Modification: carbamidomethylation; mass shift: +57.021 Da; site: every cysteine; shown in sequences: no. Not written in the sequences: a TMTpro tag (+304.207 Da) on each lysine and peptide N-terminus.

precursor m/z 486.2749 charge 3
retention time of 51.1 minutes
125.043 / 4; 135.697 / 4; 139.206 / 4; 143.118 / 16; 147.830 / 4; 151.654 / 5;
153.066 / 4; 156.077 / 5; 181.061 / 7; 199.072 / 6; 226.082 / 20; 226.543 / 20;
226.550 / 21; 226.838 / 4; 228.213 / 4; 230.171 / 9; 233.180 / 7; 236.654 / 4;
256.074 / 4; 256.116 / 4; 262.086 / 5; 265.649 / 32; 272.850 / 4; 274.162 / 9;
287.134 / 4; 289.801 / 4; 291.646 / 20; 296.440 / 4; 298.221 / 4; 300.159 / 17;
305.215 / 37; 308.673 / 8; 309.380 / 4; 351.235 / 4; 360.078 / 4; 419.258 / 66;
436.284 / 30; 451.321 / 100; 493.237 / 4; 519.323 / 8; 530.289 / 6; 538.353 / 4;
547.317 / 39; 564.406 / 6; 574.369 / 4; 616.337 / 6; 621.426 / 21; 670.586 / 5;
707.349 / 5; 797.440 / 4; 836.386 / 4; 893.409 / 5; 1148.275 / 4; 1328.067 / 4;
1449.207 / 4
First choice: NQCEGIK
How sure: 0.99
PTMs: only the fixed ones; Molecular formula: C49[13C]14H107N13[15N]4O19S; Theoretical neutral mass: 1455.8001 Da; Residues the ladder does not order: none
Identified fragments: y1 = 451.321, b1 = 419.258, b2 = 547.317, whole tag = 305.215, y3 = 621.426, a2 = 519.323, y2 = 564.406, b2-NH3 = 530.289, b5 = 893.409, b3 = 707.349, b4 = 836.386

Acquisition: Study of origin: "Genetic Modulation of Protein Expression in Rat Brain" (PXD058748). Sampled organism(s): Rattus norvegicus. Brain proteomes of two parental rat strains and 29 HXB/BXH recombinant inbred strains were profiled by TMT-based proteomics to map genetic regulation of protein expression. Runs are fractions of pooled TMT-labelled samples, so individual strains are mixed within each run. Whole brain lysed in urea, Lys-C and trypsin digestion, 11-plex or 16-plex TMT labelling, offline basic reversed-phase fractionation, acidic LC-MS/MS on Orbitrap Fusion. Digestion was done with trypsin. Fragmentation by HCD; spectra measured on Orbitrap Fusion.